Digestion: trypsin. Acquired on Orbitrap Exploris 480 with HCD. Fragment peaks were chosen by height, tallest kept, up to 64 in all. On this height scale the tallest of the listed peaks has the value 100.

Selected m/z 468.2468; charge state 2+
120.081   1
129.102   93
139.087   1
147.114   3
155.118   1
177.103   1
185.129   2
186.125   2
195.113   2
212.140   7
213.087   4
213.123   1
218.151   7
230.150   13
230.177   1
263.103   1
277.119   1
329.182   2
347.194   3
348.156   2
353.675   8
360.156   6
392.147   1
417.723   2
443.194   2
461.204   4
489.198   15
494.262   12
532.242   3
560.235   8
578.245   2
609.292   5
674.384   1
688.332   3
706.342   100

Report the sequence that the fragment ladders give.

Precursor: m/z 468.2468; charge: 2+; neutral mass: 934.479 Da.

y series (read from the C-terminus; start 19.018, water plus a proton):
y1 147.114: +128.096 = K
y2 218.151: +71.037 = A
y3 347.194: +129.043 = E
y4 494.262: +147.068 = F
y5 609.292: +115.030 = D
y6 706.342: +97.050 = P
End of the y ladder to MH+: 229.14 = a gap, perhaps K + T

What the steps support is (229.14 Da)PDFEAK; they leave the rest open.

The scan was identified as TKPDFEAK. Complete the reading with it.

229.14 = TK (calculated 229.143)
Calculated mass 934.476 Da; observed 934.479 Da.

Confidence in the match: almost certain
Interpreted peaks:
706.342 y6
129.102 y1-H2O
489.198 int. PDFE
230.150 b2
494.262 y4
353.675 y6(2+)
560.235 int. PDFEA
218.151 y2
212.140 b2-H2O
360.156 int. PDF
609.292 y5
213.087 int. PD
147.114 y1
347.194 y3
688.332 y6-H2O
417.723 y7(2+)
329.182 y3-H2O
348.156 int. FEA
277.119 int. FE
120.081 Imm-F
213.123 b2-NH3
392.147 int. DFE
263.103 int. DF